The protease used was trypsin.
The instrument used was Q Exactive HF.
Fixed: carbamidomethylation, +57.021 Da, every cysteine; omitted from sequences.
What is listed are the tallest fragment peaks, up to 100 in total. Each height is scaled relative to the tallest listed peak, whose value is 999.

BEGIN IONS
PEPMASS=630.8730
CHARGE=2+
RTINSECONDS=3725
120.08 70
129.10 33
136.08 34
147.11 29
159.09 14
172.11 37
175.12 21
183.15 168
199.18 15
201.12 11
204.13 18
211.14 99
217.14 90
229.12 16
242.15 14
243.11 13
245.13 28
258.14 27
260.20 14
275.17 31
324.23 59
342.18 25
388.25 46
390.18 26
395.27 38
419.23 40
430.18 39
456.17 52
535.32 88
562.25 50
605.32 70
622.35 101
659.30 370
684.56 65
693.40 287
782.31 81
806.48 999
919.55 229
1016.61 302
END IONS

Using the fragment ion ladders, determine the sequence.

The precursor sits at m/z 630.8730 with charge 2+, so the neutral mass is 1259.731 Da.

y series, C-terminal residue first, counted from water plus a proton (19.018):
y1 147.11: +128.09 = K
y2 275.17: +128.06 = Q
y3 388.25: +113.08 = L/I
y4 535.32: +147.07 = F
y5 622.35: +87.03 = S
y6 693.40: +71.05 = A
y7 806.48: +113.08 = L/I
y8 919.55: +113.07 = L/I
y9 1016.61: +97.06 = P
Intact peptide (MH+) less the final y ion: 244.13 = a gap that may be F + P, or L/I + M (this step gives no order)

b series, N-terminal residue first, counted from a proton (1.007):
b2 245.13: +244.12 = a gap that may be F + P, or L/I + M (this step gives no order)
b3 342.18: +97.05 = P

So far the sequence reads [244.12]PLLASFLQK, with masses in place of the unread parts. Read L as L or I.

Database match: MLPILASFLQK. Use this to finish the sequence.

- ML: calculated 244.125, observed 244.12
Calculated mass 1259.731 Da; observed 1259.731 Da.

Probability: 0.99
Identified fragments:
120.08: imm(F)
129.10: y1-H2O
147.11: y1
183.15: internal LP-CO
211.14: internal LP
217.14: a2
242.15: internal LQ
245.13: b2
258.14: y2-NH3
275.17: y2
324.23: internal LPI
342.18: b3
388.25: y3
419.23: internal LASF
535.32: y4
605.32: y5-NH3
622.35: y5
693.40: y6
806.48: y7
919.55: y8
1016.61: y9